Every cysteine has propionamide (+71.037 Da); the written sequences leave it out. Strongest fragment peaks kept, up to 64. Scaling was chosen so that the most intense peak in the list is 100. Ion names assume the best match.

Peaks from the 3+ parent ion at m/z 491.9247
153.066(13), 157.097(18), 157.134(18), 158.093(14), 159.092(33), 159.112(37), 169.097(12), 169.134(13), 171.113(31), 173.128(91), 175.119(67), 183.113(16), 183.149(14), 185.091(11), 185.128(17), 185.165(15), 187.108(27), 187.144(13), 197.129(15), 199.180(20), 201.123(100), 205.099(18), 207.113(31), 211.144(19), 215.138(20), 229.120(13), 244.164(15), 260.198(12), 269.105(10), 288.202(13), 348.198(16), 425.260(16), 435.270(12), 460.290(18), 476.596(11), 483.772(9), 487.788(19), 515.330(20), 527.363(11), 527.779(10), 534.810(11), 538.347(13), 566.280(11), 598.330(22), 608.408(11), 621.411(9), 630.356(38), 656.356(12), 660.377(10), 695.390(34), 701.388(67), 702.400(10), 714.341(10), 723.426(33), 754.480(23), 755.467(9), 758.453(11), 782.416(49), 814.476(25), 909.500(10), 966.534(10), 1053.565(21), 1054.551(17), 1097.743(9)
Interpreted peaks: 175.119 is y1, 425.260 is y3, 538.347 is y4, 723.426 is y6, 909.500 is y7, 966.534 is y8, 483.772 is y8 2+, 1053.565 is y9, 158.093 is y1-NH3, 207.113 is a2, 159.092 is imm(W)
Best hit: FSSVSGWGQLLHR 0.99
PTMs: none | Formula: C67H100N20O18 | Explained intensity: 19% | Order not shown by the fragments: F1-V4, G8-Q9, L11-H12

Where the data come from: The protein sample was treated with trypsin for digestion. Recorded with HCD fragmentation (instrument: Orbitrap Exploris 240).